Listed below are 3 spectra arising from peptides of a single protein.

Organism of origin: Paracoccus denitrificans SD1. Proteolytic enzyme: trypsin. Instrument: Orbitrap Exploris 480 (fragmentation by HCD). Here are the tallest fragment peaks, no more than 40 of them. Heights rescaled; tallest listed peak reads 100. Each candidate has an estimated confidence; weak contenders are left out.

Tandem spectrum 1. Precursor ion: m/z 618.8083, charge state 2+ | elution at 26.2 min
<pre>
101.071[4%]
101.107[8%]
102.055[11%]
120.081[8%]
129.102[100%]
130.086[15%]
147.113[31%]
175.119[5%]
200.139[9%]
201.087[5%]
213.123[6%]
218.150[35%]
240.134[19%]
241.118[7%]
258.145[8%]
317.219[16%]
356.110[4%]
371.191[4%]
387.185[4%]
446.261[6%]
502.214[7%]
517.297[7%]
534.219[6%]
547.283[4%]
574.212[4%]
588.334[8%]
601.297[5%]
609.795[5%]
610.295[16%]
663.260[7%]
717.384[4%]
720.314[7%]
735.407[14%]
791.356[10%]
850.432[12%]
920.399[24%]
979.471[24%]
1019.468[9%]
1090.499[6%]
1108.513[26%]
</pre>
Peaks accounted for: 147.11 is y1, 218.15 is y2, 317.22 is y3, 446.26 is y4, 517.30 is y5, 588.33 is y6, 735.41 is y7, 850.43 is y8, 979.47 is y9, 1108.51 is y10, 258.15 is b2, 387.19 is b3, 502.21 is b4, 720.31 is b6, 791.36 is b7, 920.40 is b8, 1019.47 is b9, 1090.50 is b10, 129.10 is y1-H2O, 130.09 is y1-NH3, 200.14 is y2-H2O, 240.13 is b2-H2O, 241.12 is b2-NH3, 101.11 is a1, 610.30 is precursor-NH3++, 201.09 is AE internal, 371.19 is AAEV internal, 102.06 is E immonium, 120.08 is F immonium
Peptide matches: {"KEEDFAAEVAK": 0.99}

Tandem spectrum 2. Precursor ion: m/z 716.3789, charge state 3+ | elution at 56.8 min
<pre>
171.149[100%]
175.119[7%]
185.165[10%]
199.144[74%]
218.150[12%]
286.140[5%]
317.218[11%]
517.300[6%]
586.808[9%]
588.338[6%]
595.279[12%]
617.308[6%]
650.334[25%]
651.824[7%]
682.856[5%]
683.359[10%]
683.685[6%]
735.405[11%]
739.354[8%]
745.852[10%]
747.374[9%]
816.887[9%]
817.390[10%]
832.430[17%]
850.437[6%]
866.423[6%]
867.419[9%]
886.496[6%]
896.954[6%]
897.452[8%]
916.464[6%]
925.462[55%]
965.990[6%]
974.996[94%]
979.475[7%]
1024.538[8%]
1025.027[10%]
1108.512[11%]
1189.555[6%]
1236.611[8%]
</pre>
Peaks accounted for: 218.15 is y2, 317.22 is y3, 517.30 is y5, 588.34 is y6, 735.41 is y7, 850.44 is y8, 979.48 is y9, 1108.51 is y10, 1236.61 is y11, 682.86 is y12++, 747.37 is y13++, 832.43 is y15++, 896.95 is y16++, 925.46 is y17++, 617.31 is y17+++, 975.00 is y18++, 650.33 is y18+++, 1024.54 is y19++, 683.36 is y19+++, 199.14 is b2, 916.46 is y17-H2O++, 965.99 is y18-H2O++, 171.15 is a2, 286.14 is VGE internal, 897.45 is y16++ isotope
Peptide matches: {"VVVGEGIEKKEEDFAAEVAK": 0.99}

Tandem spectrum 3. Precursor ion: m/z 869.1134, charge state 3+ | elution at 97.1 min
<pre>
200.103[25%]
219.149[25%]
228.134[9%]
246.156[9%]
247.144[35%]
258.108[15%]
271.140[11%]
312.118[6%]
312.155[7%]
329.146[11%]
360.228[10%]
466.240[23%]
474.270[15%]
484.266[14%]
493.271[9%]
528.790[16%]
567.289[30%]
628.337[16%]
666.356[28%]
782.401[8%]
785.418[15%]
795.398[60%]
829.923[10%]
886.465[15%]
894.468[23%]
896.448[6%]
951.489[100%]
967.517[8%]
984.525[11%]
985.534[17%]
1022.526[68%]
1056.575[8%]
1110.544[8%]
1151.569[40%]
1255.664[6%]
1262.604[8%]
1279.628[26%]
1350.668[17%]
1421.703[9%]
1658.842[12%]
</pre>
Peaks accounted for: 246.16 is y2, 466.24 is y4, 567.29 is y5, 666.36 is y6, 795.40 is y7, 894.47 is y8, 951.49 is y9, 1022.53 is y10, 1151.57 is y11, 1279.63 is y12, 1350.67 is y13, 1421.70 is y14, 247.14 is b2, 360.23 is b3, 474.27 is b4, 785.42 is b7, 886.47 is b8, 985.53 is b9, 1056.58 is b10, 1255.66 is b12, 1262.60 is y12-NH3, 967.52 is b9-H2O, 219.15 is a2, 200.10 is AQ internal, 228.13 is IN internal, 258.11 is QE internal, 271.14 is AQA internal, 312.16 is PDV internal, 329.15 is AQE internal
Peptide matches: {"FVINPDVTVAQAAQEAGVEVTGYAR": 0.99}

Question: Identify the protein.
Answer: Elongation factor Ts (tsf, A1B8E8).

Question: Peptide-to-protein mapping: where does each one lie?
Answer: FVINPDVTVAQAAQEAGVEVTGYAR (247-271), VVVGEGIEKKEEDFAAEVAK (272-291), KEEDFAAEVAK (281-291).

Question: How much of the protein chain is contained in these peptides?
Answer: Out of 296 residues, 45; that is 15%.